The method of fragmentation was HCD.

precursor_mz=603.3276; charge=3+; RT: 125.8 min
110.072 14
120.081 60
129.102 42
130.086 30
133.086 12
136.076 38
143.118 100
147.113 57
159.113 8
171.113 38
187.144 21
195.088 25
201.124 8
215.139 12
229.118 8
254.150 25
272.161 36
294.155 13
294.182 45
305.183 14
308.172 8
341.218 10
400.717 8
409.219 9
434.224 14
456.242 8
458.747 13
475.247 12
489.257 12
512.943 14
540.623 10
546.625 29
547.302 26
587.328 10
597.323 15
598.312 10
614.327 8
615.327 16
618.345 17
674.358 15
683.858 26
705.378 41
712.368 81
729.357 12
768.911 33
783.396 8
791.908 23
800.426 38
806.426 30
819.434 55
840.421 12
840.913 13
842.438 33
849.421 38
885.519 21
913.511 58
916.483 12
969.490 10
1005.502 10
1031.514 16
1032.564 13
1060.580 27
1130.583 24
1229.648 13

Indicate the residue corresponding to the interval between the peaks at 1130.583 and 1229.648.
Difference 99.065, in line with valine (V) (residue mass 99.068).

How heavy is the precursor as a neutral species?
1806.961 Da, i.e. (m/z − 1.00728) × 3.

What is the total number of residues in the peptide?
16 residues.

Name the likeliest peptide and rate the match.
GLTLGHVVDEIQRNEK
Probability correct: 99%

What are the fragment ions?
immonium H 110.072 | y1-H2O 129.102 | y1-NH3 130.086 | a2 143.118 | y1 147.113 | b2 171.113 | int LT-CO 187.144 | int GH 195.088 | int LT 215.139 | b3-H2O 254.150 | b3 272.161 | int GHV 294.155 | int LGH 308.172 | int TLGH 409.219 | y7²⁺ 458.747 | y13³⁺ 512.943 | y14³⁺ 546.625 | parent-H2O³⁺ 597.323 | y10²⁺ 615.327 | y5 674.358 | y11²⁺ 683.858 | y12²⁺ 712.368 | y13²⁺ 768.911 | y14²⁺ 819.434 | y7 916.483 | y8 1031.514 | y9 1130.583 | y10 1229.648